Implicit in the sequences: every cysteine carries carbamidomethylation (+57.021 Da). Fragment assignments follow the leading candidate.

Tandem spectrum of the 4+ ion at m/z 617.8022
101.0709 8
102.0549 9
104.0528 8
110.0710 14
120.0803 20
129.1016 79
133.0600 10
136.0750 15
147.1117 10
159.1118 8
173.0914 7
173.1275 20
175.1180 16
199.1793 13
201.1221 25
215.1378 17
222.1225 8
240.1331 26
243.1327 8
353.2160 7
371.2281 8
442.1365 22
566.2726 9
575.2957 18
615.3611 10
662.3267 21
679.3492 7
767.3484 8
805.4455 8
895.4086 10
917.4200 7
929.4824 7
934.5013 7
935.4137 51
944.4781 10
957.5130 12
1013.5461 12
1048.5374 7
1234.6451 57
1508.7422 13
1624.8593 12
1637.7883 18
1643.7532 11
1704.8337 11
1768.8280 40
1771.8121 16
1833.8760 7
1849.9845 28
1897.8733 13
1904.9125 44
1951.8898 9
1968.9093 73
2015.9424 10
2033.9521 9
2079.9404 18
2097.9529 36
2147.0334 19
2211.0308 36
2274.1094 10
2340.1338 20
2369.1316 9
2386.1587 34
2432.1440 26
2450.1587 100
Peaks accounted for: Q immonium at 101.0709, a1 at 102.0549, M immonium at 104.0528, H immonium at 110.0710, y1 at 175.1180, b2-H2O at 240.1331, b3-H2O at 353.2160, b3 at 371.2281, y4 at 566.2726, y5-CH4SO at 615.3611, y5-NH3 at 662.3267, y5 at 679.3492, b15++ at 895.4086, y7 at 944.4781, y12 at 1508.7422, y13 at 1637.7883, b14-H2O at 1643.7532, y14-CH4SO at 1704.8337, y14 at 1768.8280, b15-H2O at 1771.8121, y15-CH4SO at 1833.8760, y15 at 1897.8733, y16-CH4SO at 1904.9125, y16-NH3 at 1951.8898, y16 at 1968.9093, b17-H2O at 2015.9424, b17 at 2033.9521, y17-H2O at 2079.9404, y17 at 2097.9529, b18 at 2147.0334, y18 at 2211.0308
Best hit: EKLEAEMEAARHEHQLMLM[Oxidation]R
Reliability: 0.55
Could also be: EKLEAEMEAARHEHQLM[Oxidation]LMR, probability 0.45
Localization is not certain.

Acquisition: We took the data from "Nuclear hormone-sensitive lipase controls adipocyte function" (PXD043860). Source organism: Homo sapiens. enzyme=trypsin. What were the spectra measured on? Q Exactive. Where isotope peaks gave a fragment's charge, it was converted to its singly charged m/z.